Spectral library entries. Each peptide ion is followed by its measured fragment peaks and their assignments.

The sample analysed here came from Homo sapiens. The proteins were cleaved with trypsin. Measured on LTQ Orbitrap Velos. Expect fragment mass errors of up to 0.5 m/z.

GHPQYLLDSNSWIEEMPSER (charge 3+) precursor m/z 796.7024
```text
391.2 3.0% y3
470.2 2.8% y4-H2O
488.2 100.0% y4
489.1 17.6% y4 M+1
490.1 2.7%
588.7 6.2%
619.3 28.7% y5
620.2 11.3% y5 M+1
621.2 3.4%
632.3 2.9% y10++
664.5 3.0%
676.7 3.4%
685.7 4.9%
691.1 13.7% b12-H2O++
699.8 14.1% b12++
700.4 14.6%
722.3 2.8%
732.1 3.7%
742.7 6.3%
747.3 6.4% b13-H2O++
747.9 12.9%
748.4 25.9% y6
749.2 10.6% y6 M+1
750.2 2.8%
756.3 21.3% b13++
756.9 25.1%
778.4 7.6%
779.4 10.9%
784.7 3.6%
785.7 3.0%
788.2 2.8%
811.8 3.8% b14-H2O++
812.4 7.3%
813.2 2.9%
820.8 12.7% b14++
821.4 11.8%
876.7 13.9% b15-H2O++ or b15-NH3++
877.4 53.6% y7
878.3 22.2% y7 M+1
879.2 6.6%
885.7 40.5% b15++
886.5 13.3%
894.3 3.1%
895.4 2.8%
913.0 4.2%
924.5 2.7% b8
926.8 4.4%
927.4 2.7%
941.9 10.2% b16-H2O++
942.6 30.4%
943.5 4.6%
950.9 51.4% b16++
951.5 55.6%
952.1 23.8%
990.5 31.5% y8
991.4 11.5% y8 M+1
992.4 5.0%
999.6 5.0% b17++
1107.7 6.7%
1108.6 3.8%
1176.5 3.3% y9
1177.6 2.9% y9 M+1
1212.7 4.4% b11
1398.6 3.4% b12
```
P(correct): 99%

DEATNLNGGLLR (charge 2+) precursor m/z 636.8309
```text
217.0 4.1% a2
245.0 17.3% b2
288.2 15.1% y2
316.1 12.8% b3
372.3 2.5%
399.1 3.1% b4-H2O
401.3 5.9% y3
417.1 17.7% b4
458.2 8.2% y4
497.4 2.8%
506.3 6.1%
513.1 7.8% b5-H2O
514.1 8.4% b5-NH3
514.8 21.8% y10++
515.3 41.4% y5
516.2 5.6% y5 M+1
531.1 8.2% b5
538.1 2.3%
579.5 2.8%
591.2 2.1%
599.1 2.2%
600.2 2.1%
606.4 2.4%
609.1 5.9%
610.4 5.7%
612.2 4.8% y6-NH3
613.2 2.5% y6-NH3 M+1
616.2 2.0% a6
618.5 4.9%
619.2 23.2%
619.8 20.9%
626.2 6.1% b6-H2O
627.2 18.0% b6-NH3
628.0 100.0% p-H2O++
628.7 7.8%
629.3 63.9% y6
630.3 17.7% y6 M+1
644.2 14.8% b6
645.1 3.9% b6 M+1
740.3 2.2% b7-H2O
741.3 6.5% b7-NH3
742.4 20.9% y7
743.5 12.4% y7 M+1
758.2 13.8% b7
759.3 4.0% b7 M+1
798.3 3.4% b8-NH3
856.4 32.4% y8
857.4 16.6% y8 M+1
872.3 2.7% b9
940.5 2.2% y9-NH3
941.4 2.8%
957.5 26.2% y9
958.4 17.5% y9 M+1
968.3 9.9% b10-NH3
969.2 5.4% b10-NH3 M+1
985.3 10.6% b10
986.4 3.6% b10 M+1
1012.5 2.2%
1028.5 17.5% y10
1029.5 9.8% y10 M+1
1081.4 8.0% b11-NH3
1082.4 5.0% b11-NH3 M+1
1098.5 14.8% b11
1099.4 5.5% b11 M+1
```
P(correct): 99%